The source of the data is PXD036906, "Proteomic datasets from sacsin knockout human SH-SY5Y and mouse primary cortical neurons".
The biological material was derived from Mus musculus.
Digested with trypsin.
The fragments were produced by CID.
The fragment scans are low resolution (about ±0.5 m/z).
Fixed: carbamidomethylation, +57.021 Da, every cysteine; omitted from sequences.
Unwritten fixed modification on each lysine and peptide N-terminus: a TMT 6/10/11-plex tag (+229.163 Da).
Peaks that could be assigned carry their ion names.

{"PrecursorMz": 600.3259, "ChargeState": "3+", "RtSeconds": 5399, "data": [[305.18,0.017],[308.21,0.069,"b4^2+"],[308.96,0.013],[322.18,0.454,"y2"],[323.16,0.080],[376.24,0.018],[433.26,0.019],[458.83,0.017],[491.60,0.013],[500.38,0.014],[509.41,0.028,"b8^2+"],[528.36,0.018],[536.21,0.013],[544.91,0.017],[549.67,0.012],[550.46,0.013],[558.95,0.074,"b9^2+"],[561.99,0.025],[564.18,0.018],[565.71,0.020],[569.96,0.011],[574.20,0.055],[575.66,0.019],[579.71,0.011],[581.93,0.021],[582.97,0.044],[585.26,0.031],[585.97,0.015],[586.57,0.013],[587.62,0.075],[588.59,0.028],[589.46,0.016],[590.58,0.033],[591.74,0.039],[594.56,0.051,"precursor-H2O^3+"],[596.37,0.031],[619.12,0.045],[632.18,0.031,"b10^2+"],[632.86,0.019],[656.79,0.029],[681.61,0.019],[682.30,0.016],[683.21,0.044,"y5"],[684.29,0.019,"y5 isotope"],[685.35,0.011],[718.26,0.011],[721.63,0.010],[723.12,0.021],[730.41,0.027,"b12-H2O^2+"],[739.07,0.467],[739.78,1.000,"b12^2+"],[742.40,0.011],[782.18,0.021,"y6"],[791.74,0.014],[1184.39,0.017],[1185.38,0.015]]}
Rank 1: RGGDLSTTVFVDFR (99%)
Modified residues: only the fixed ones
Molecular formula: C77[13C]4H128N21[15N]O24
Calculated mass: 1797.9576 Da
Precursor error: -1.0 ppm
Backbone bonds with an ion: 5 of 13
Observed mass: 1797.956 Da